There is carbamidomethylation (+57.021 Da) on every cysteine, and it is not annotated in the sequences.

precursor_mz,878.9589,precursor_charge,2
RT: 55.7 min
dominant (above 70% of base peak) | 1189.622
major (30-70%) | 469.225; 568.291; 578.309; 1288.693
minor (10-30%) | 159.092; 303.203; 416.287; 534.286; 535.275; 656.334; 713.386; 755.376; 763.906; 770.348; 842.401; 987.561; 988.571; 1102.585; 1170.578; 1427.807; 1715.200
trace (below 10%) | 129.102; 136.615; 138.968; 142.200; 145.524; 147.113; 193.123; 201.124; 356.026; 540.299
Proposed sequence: VMTHVSN(deam)GCQLLLGVK
Posterior probability: 0.99
Formula: C75H129N21O23S2 | Calculated mass: 1755.9012 Da | Error: +1.2 ppm | Intensity explained: 64% | Species: Homo sapiens | Observed mass: 1755.903 Da
Peak annotations: {"1189.622": "y11", "568.291": "b5", "469.225": "b4", "1288.693": "y12", "1102.585": "y10", "303.203": "y3", "988.571": "y9 13C", "987.561": "y9", "763.906": "y14 2+", "713.386": "y13 2+", "770.348": "b7", "416.287": "y4", "147.113": "y1", "540.299": "a5", "129.102": "y1-H2O"}

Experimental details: The sample comes from Homo sapiens. The sample: strain: U2OS; treatment: hydroxyurea; time: 24 h; extract: His10-SUMO-2 conjugate purification (denaturing). Protein digestion was performed with trypsin. Method used for fragmentation: HCD.